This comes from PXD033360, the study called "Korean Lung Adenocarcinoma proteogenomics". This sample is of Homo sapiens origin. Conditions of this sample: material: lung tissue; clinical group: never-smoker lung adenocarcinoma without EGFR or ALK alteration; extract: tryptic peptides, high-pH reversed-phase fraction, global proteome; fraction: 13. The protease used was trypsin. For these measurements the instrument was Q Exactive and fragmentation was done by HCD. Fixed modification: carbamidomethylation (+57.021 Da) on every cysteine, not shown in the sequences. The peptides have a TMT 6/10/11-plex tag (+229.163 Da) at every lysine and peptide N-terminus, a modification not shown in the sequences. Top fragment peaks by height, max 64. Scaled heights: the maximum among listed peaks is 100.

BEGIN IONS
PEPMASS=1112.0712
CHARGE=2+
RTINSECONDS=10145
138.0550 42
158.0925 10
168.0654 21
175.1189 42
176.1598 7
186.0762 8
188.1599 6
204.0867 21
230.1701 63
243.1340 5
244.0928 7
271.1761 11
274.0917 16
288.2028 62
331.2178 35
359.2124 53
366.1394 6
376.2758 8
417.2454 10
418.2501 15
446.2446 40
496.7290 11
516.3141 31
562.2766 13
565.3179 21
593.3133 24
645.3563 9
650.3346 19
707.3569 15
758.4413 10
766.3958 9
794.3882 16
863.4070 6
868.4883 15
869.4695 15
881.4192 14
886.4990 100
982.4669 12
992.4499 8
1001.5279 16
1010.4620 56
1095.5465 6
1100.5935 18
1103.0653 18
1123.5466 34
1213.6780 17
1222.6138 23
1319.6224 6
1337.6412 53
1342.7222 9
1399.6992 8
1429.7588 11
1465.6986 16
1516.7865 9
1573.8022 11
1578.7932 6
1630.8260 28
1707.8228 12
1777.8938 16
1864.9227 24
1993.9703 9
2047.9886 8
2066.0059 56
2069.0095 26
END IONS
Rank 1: ESFGGSSEIVDQLEVEIR
Reliability: 99%
PTMs: only the fixed ones; Protein: Olfactomedin-4 (OLFM4, Q6UX06); Protein positions: 175-192; Species: Homo sapiens; Neutral mass: 2222.128 Da
Peak assignments: 175.1189: y1, 288.2028: y2, 417.2454: y3, 516.3141: y4, 645.3563: y5, 758.4413: y6, 886.4990: y7, 1001.5279: y8, 1100.5935: y9, 1213.6780: y10, 1342.7222: y11, 1429.7588: y12, 1516.7865: y13, 1573.8022: y14, 1630.8260: y15, 1777.8938: y16, 1864.9227: y17, 359.2124: b1, 446.2446: b2, 593.3133: b3, 650.3346: b4, 707.3569: b5, 794.3882: b6, 881.4192: b7, 1010.4620: b8, 1123.5466: b9, 1222.6138: b10, 1337.6412: b11, 1465.6986: b12, 1578.7932: b13, 1707.8228: b14, 158.0925: y1-NH3, 271.1761: y2-NH3, 868.4883: y7-H2O, 869.4695: y7-NH3, 863.4070: b7-H2O, 992.4499: b8-H2O, 1319.6224: b11-H2O, 331.2178: a1, 418.2501: a2, 565.3179: a3, 766.3958: a6, 982.4669: a8, 1095.5465: a9, 1103.0653: precursor-H2O(2+), 243.1340: internal EI, 244.0928: internal DQ, 230.1701: whole tag